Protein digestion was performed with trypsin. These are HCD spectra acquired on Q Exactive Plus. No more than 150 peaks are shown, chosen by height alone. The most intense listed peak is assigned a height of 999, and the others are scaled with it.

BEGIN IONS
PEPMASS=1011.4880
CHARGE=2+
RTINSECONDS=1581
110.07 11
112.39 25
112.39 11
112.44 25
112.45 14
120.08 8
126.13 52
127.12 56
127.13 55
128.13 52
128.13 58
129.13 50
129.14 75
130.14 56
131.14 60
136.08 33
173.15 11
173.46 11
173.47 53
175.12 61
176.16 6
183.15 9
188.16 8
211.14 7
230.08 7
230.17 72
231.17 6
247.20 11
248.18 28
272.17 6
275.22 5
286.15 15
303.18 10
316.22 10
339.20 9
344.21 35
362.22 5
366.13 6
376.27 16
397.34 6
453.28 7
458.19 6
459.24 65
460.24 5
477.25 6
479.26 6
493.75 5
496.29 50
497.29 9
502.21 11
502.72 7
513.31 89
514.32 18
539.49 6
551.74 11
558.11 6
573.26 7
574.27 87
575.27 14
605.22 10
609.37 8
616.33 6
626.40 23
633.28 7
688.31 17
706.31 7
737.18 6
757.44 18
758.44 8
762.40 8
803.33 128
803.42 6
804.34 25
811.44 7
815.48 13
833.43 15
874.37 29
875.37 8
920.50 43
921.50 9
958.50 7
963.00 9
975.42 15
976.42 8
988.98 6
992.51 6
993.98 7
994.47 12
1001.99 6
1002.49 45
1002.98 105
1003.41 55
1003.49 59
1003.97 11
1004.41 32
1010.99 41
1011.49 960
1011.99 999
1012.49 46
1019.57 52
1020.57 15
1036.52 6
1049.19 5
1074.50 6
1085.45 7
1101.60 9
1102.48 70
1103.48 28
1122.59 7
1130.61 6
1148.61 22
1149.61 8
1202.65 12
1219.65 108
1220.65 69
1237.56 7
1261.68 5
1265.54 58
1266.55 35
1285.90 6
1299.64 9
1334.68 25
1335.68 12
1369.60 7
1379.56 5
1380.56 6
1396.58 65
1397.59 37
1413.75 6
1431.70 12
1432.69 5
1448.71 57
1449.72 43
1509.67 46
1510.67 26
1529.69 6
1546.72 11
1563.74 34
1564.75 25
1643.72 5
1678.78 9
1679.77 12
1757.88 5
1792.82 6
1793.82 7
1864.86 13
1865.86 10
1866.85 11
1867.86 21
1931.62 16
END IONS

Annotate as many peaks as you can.
reporter = 126.13, reporter = 127.12, reporter = 127.13, reporter = 128.13, reporter = 128.13, reporter = 129.13, reporter = 129.14, reporter = 130.14, reporter = 131.14, immonium Y = 136.08, y1+ = 175.12, LP-CO internal = 183.15, LP internal = 211.14, DN internal = 230.08, intact tag = 230.17, intact tag isotope = 231.17, y2-NH3+ = 286.15, y2+ = 303.18, a1+ = 316.22, PLQ internal = 339.20, b1+ = 344.21, b2+ = 459.24, b2+ isotope = 460.24, y4-NH3+ = 496.29, y4-NH3+ isotope = 497.29, y4+ = 513.31, y4+ isotope = 514.32, b3+ = 574.27, b3+ isotope = 575.27, y5-NH3+ = 609.37, y5+ = 626.40, b4+ = 688.31, y6+ = 757.44, y6+ isotope = 758.44, b5+ = 803.33, b5+ isotope = 804.34, b6+ = 874.37, b6+ isotope = 875.37, y7+ = 920.50, y7+ isotope = 921.50, a7+ = 975.42, a7+ isotope = 976.42, prec-H2O++ = 1002.49, prec-NH3++ = 1002.98, b7+ = 1003.41, prec-NH3++ isotope = 1003.49, b7+ isotope = 1004.41, prec++ = 1011.49, prec++ isotope = 1011.99, prec++ 2nd isotope = 1012.49, y8+ = 1019.57, y8+ isotope = 1020.57, b8-NH3+ = 1085.45, b8+ = 1102.48, b8+ isotope = 1103.48, y9+ = 1148.61, y9+ isotope = 1149.61, y10+ = 1219.65, y10+ isotope = 1220.65, a9+ = 1237.56, b9+ = 1265.54, b9+ isotope = 1266.55, y11+ = 1334.68, y11+ isotope = 1335.68, b10-NH3+ = 1379.56, b10-NH3+ isotope = 1380.56, b10+ = 1396.58, b10+ isotope = 1397.59, y12-NH3+ = 1431.70, y12+ = 1448.71, y12+ isotope = 1449.72, b11+ = 1509.67, b11+ isotope = 1510.67, y13-NH3+ = 1546.72, y13+ = 1563.74, y13+ isotope = 1564.75, y14+ = 1678.78, y14+ isotope = 1679.77

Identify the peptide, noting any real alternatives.
[TMT6plex]-NDDNDAEVYMLPLQR
Reliability: 0.99
Competing matches: none found

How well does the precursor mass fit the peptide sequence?
The deviation from the calculated m/z of 1011.4936 is -5.6 ppm.

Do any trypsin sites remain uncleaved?
No site was missed.

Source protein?
ABC transporter domain-containing protein (CTHT_0043490, G0S8U8, Chaetomium thermophilum), residues 174 to 188.

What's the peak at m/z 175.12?
The peak at m/z 175.12 is assigned to y1+, which represents the last residue (R), charge 1+.